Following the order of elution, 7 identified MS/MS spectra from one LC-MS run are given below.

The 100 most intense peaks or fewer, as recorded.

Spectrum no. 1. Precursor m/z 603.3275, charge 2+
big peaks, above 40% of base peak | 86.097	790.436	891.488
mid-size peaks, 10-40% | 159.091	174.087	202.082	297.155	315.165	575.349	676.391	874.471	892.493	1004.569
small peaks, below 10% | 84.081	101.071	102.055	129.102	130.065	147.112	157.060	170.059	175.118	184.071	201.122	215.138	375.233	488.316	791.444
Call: NSLTNTSILSR
Chance of being right: 0.99
Runners-up: none in contention
Protein's organism: Saccharomyces cerevisiae
Explained peaks:
86.097: imm. L/I
174.087: a2+
175.118: y1+
184.071: b2-H2O+
201.122: SL internal
202.082: b2+
215.138: LT internal
297.155: b3-H2O+
315.165: b3+
375.233: y3+
488.316: y4+
575.349: y5+
676.391: y6+
790.436: y7+
791.444: y7+ isotope
891.488: y8+
892.493: y8+ isotope
1004.569: y9+

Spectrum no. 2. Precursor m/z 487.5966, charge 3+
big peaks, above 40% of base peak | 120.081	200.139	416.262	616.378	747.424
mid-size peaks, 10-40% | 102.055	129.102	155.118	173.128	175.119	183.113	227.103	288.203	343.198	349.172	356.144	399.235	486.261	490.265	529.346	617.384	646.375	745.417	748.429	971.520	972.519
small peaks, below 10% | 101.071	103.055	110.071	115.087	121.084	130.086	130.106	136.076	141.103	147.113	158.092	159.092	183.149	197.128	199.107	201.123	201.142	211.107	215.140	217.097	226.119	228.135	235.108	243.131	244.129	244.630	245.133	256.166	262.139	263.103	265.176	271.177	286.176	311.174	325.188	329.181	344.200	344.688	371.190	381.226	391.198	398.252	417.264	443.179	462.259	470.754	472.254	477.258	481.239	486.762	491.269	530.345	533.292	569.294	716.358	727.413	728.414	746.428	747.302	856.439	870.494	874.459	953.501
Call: FDKVPEESIQLR
Chance of being right: 0.99
Runners-up: none in contention
Protein's organism: Saccharomyces cerevisiae
Explained peaks:
101.071: imm. Q
102.055: imm. E
120.081: imm. F
121.084: imm. F isotope
158.092: y1-NH3+
173.128: SI-CO internal
175.119: y1+
183.113: SI-H2O internal
197.128: VP internal
199.107: PE-CO internal
201.123: SI internal
227.103: PE internal
235.108: a2+
244.129: DK internal
245.133: DK internal isotope
263.103: b2+
265.176: y4++
271.177: y2-NH3+
288.203: y2+
311.174: SIQ-H2O internal
329.181: SIQ internal
343.198: DKV internal
344.200: DKV internal isotope
356.144: PEE internal
391.198: b3+
398.252: y3-H2O+
399.235: y3-NH3+
416.262: y3+
417.264: y3+ isotope
443.179: PEES internal
472.254: b4-H2O+
477.258: y8-H2O++
490.265: b4+
491.269: b4+ isotope
529.346: y4+
530.345: y4+ isotope
616.378: y5+
617.384: y5+ isotope
716.358: b6+
727.413: y6-H2O+
728.414: y6-H2O+ isotope
745.417: y6+
874.459: y7+
953.501: y8-H2O+
971.520: y8+
972.519: y8+ isotope

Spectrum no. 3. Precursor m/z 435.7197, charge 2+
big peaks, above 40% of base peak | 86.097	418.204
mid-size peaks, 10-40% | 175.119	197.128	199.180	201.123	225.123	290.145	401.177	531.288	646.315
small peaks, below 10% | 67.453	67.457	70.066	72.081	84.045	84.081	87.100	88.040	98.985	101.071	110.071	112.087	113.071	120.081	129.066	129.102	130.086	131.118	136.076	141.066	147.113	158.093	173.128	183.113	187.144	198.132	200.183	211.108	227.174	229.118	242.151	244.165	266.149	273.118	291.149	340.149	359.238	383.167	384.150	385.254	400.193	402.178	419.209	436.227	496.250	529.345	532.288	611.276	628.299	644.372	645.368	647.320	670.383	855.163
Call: [Gln->pyro-Glu]-QLDLQDR
Chance of being right: 0.99
Runners-up: none in contention
Protein's organism: Saccharomyces cerevisiae
Explained peaks:
84.045: a1+
86.097: imm. L/I
87.100: imm. L/I isotope
88.040: imm. D
101.071: imm. Q
112.087: imm. R-NH3
158.093: y1-NH3+
175.119: y1+
197.128: a2+
198.132: a2+ isotope
201.123: LD-CO internal
225.123: b2+
229.118: LD internal
242.151: LQ internal
266.149: y4++
273.118: y2-NH3+
290.145: y2+
291.149: y2+ isotope
340.149: b3+
400.193: y3-H2O+
401.177: y3-NH3+
402.178: y3-NH3+ isotope
418.204: y3+
419.209: y3+ isotope
531.288: y4+
532.288: y4+ isotope
628.299: y5-H2O+
646.315: y5+
647.320: y5+ isotope

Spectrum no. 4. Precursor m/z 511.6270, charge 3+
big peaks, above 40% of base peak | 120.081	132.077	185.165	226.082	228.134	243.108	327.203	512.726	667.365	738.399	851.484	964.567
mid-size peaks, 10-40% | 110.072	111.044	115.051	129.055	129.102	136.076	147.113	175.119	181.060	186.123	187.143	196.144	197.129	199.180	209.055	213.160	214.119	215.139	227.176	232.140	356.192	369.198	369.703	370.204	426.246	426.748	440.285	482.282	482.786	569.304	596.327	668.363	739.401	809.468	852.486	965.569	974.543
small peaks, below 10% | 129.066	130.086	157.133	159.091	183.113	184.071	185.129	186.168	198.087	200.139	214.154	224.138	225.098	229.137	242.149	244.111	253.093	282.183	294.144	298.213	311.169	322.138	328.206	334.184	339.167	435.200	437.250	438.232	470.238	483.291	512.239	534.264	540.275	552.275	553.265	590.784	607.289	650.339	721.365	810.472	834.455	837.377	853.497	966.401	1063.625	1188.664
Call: NQLNVILAANLHGR
Chance of being right: 0.99
Runners-up: none in contention
Protein's organism: Saccharomyces cerevisiae
Explained peaks:
110.072: imm. H
157.133: LA-CO internal
175.119: y1+
185.129: LA internal
185.165: VI-CO internal
186.123: NV-CO internal
186.168: VI-CO internal isotope
199.180: IL-CO internal
200.139: LN-CO internal
213.160: VI internal
214.119: NV internal
214.154: QL-CO internal
225.098: b2-H2O+
226.082: b2-NH3+
227.176: IL internal
228.134: LN internal
229.137: LN internal isotope
232.140: y2+
242.149: QL internal
243.108: b2+
244.111: b2+ isotope
298.213: ILA internal
327.203: LNV internal
328.206: LNV internal isotope
334.184: y6++
339.167: b3-NH3+
356.192: b3+
369.198: y3+
370.204: y3+ isotope
426.246: y8++
426.748: y8++ isotope
440.285: LNVI internal
470.238: b4+
482.282: y4+
552.275: b5-NH3+
569.304: b5+
596.327: y5+
650.339: y6-NH3+
667.365: y6+
668.363: y6+ isotope
738.399: y7+
739.401: y7+ isotope
834.455: y8-NH3+
851.484: y8+
852.486: y8+ isotope
853.497: y8+ 2nd isotope
964.567: y9+
965.569: y9+ isotope

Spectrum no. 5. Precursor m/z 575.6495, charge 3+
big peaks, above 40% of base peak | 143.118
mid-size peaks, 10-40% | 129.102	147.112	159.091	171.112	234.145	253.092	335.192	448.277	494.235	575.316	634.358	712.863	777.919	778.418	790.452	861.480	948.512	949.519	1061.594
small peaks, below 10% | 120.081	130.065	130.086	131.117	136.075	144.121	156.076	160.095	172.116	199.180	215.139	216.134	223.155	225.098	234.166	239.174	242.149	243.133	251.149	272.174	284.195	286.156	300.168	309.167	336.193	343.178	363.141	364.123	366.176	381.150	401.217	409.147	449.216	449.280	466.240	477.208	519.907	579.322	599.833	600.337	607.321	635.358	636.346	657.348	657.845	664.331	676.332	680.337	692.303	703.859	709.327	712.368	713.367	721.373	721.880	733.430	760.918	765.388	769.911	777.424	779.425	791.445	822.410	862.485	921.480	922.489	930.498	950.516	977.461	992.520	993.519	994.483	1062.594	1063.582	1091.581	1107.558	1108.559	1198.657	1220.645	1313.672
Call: GLIQDHISAGVWLTSK
Chance of being right: 0.99
Runners-up: none in contention
Protein's organism: Saccharomyces cerevisiae
Explained peaks:
129.102: y1-H2O+
130.086: y1-NH3+
143.118: a2+
144.121: a2+ isotope
147.112: y1+
159.091: imm. W
160.095: imm. W isotope
171.112: b2+
172.116: b2+ isotope
215.139: LT internal
216.134: y2-H2O+
223.155: HI-CO internal
225.098: DH-CO internal
234.145: y2+
242.149: IQ internal
251.149: HI internal
253.092: DH internal
272.174: WL-CO internal
284.195: b3+
286.156: VW internal
300.168: WL internal
309.167: y5-NH3++
335.192: y3+
336.193: y3+ isotope
343.178: GVW internal
366.176: DHI internal
381.150: QDH internal
401.217: WLT internal
448.277: y4+
449.280: y4+ isotope
466.240: y9-NH3++
494.235: IQDH internal
599.833: y11++
600.337: y11++ isotope
634.358: y5+
635.358: y5+ isotope
636.346: a6+
657.348: y12++
657.845: y12++ isotope
664.331: b6+
712.368: y13-H2O++
712.863: y13-NH3++
713.367: y13-NH3++ isotope
721.373: y13++
721.880: y13++ isotope
733.430: y6+
777.424: b7+
777.919: y14++
778.418: y14++ isotope
790.452: y7+
861.480: y8+
862.485: y8+ isotope
930.498: y9-H2O+
948.512: y9+
949.519: y9+ isotope
950.516: y9+ 2nd isotope
992.520: b10+
993.519: b10+ isotope
1061.594: y10+
1062.594: y10+ isotope
1063.582: a11+
1091.581: b11+
1198.657: y11+
1313.672: y12+

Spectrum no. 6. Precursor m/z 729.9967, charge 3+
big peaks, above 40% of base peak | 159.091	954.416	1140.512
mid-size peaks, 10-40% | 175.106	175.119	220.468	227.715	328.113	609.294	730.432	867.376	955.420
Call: TTPDDIYEIWSEESAFER
Chance of being right: 0.90
Runners-up: none in contention
Protein's organism: Saccharomyces cerevisiae
Explained peaks:
159.091: imm. W
175.106: a2+
175.119: y1+
328.113: PDD internal
609.294: y5+
867.376: y7+
954.416: y8+
955.420: y8+ isotope
1140.512: y9+

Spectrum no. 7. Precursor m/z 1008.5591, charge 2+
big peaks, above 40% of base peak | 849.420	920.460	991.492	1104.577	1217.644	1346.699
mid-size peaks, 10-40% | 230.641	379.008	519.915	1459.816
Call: IIGSSVLEILAAPNFQTSR
Chance of being right: 0.90
Runners-up: none in contention
Protein's organism: Saccharomyces cerevisiae
Explained peaks:
849.420: y7+
920.460: y8+
991.492: y9+
1104.577: y10+
1217.644: y11+
1346.699: y12+

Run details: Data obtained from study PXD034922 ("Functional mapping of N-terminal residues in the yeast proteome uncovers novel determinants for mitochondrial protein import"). The sample was prepared from Saccharomyces cerevisiae. IgG affinity purification of protein A-tagged NAT subunits with ribosomes; overnight trypsin digestion; nanoLC C18 50 cm column, 98 min gradient; Q Exactive Plus, positive mode, Top20 data-dependent HCD. Conditions of this sample: strain: BY4741; material: cells; genotype: ARD1-protein A tagged; treatment: bait Ard1p (NatA); extract: IgG affinity purification of translating ribosomes (sel-TRAP). Proteolysis was carried out with trypsin. Acquired with HCD fragmentation.